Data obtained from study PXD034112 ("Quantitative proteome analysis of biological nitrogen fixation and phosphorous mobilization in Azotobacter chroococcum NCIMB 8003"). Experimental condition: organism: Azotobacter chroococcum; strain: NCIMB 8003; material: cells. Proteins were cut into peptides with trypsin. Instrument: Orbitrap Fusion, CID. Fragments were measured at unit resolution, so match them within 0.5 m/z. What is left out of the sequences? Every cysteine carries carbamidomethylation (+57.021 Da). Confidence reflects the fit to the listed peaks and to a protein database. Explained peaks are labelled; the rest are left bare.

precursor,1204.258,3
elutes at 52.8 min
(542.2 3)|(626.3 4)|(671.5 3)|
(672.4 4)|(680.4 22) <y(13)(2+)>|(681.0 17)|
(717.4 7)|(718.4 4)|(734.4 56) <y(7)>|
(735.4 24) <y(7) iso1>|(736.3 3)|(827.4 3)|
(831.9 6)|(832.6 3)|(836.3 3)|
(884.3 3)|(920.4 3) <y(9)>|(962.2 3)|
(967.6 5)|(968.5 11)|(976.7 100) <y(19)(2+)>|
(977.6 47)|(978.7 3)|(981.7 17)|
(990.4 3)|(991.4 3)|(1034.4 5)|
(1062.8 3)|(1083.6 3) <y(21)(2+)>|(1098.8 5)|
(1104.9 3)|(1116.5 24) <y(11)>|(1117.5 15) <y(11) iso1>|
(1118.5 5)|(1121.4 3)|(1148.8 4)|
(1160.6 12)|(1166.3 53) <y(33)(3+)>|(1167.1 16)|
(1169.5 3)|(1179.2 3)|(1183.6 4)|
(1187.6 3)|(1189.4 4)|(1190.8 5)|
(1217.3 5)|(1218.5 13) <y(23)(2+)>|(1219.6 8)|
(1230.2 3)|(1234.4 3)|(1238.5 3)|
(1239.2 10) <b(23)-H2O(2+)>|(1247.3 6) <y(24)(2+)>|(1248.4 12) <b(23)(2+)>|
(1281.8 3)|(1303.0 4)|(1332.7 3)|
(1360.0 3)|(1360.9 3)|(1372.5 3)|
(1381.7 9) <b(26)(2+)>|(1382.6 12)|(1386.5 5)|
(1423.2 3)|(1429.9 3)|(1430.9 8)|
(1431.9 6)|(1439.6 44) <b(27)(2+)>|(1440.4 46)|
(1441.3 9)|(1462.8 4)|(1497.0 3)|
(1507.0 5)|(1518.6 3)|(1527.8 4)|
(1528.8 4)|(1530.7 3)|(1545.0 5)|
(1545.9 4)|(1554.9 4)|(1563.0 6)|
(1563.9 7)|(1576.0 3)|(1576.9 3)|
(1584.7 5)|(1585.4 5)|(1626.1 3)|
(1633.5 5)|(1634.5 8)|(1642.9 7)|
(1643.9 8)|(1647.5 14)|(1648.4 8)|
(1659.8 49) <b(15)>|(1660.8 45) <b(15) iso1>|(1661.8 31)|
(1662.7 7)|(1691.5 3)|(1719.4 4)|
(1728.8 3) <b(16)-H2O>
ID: DVLVNEYGVEGNRVDSVGYGESRPVADNATESGR
Match confidence: 0.90
Modifications: none
Chemical formula: C150H236N46O58
Calculated monoisotopic mass: 3609.6932 Da
Intensity explained: 48%
Cleavages seen: 10 of 33
Stretches of unproven order: V2-E10, N12-R13, V14-D15, S16-E21, S22-R23, P24-V25, N28-R34